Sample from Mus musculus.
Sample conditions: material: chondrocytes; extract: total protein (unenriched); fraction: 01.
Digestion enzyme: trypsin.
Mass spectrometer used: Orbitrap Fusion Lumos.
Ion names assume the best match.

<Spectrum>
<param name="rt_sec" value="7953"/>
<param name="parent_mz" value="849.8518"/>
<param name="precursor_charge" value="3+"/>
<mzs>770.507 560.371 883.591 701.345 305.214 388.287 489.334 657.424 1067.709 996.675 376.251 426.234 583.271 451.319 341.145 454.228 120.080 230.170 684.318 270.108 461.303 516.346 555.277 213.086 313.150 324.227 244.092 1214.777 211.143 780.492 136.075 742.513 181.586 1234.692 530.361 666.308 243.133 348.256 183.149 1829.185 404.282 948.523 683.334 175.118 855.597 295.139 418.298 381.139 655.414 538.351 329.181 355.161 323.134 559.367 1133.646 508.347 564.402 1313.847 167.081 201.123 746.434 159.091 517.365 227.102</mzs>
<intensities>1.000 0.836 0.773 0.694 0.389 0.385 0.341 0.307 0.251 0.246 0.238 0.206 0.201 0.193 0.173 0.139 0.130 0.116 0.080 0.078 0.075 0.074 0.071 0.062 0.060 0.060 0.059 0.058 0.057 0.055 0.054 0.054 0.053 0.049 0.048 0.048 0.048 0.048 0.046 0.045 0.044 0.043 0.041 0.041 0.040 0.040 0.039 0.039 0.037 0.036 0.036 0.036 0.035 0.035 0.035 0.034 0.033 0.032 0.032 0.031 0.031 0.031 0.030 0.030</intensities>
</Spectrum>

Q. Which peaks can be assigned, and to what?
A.
b5: 770.51
b3: 560.37
b6: 883.59
y7: 701.35
whole tag: 305.21
b2: 489.33
b4: 657.42
b8: 1067.71
b7: 996.68
b1: 376.25
immonium F: 120.08
y7-NH3: 684.32
int. PLL: 324.23
b9: 1214.78
int. PL: 211.14
int. FVTK(tmtpro): 780.49
a5: 742.51
y9: 1234.69
int. K(tmtpro)P: 530.36
int. LE: 243.13
a1: 348.26
int. PL-CO: 183.15
b12-H2O: 1829.19
y7-H2O: 683.33
a6: 855.60
int. PLLLAF: 655.41
y8: 1133.65
int. PLLLA: 508.35
b10: 1313.85
int. VT: 201.12

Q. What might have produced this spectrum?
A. {"(tmtpro)-ALAPLLLAFVTK(tmtpro)PNGALET": 0.99}

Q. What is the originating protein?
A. Ran GTPase-activating protein 1 (Rangap1, P46061), residues 556 to 574.